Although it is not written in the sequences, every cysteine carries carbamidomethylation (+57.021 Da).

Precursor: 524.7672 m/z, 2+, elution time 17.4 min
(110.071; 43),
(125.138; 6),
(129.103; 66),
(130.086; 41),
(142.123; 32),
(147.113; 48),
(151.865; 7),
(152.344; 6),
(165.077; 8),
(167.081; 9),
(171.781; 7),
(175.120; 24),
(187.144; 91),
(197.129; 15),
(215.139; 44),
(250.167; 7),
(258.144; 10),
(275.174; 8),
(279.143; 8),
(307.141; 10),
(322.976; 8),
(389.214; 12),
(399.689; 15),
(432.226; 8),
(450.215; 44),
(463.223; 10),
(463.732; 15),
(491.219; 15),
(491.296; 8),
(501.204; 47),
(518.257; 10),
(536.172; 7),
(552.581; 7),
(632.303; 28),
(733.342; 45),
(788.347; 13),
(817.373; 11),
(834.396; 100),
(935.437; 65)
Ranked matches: {"ITTTNENQK": "99%"}
Formula: C42H73N13O18
Calculated monoisotopic mass: 1047.5197 Da
Precursor error: +0.2 ppm
Intensity explained: 62%
Cleavages seen: 8 of 8
Protein match: Zinc finger protein 292 (ZNF292, O60281)
Location: 615-623
Identified fragments: 129.10 (y_1-H2O), 130.09 (y_1-NH3), 147.11 (y_1), 187.14 (a_2), 197.13 (b_2-H2O), 215.14 (b_2), 258.14 (y_2-NH3), 275.17 (y_2), 389.21 (y_3), 518.26 (y_4), 632.30 (y_5), 733.34 (y_6), 817.37 (y_7-NH3), 834.40 (y_7), 935.44 (y_8)

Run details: Organism: Homo sapiens. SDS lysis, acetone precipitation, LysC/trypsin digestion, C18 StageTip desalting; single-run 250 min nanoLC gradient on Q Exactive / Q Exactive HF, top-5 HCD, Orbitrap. Cleaved with trypsin. Acquired with HCD fragmentation.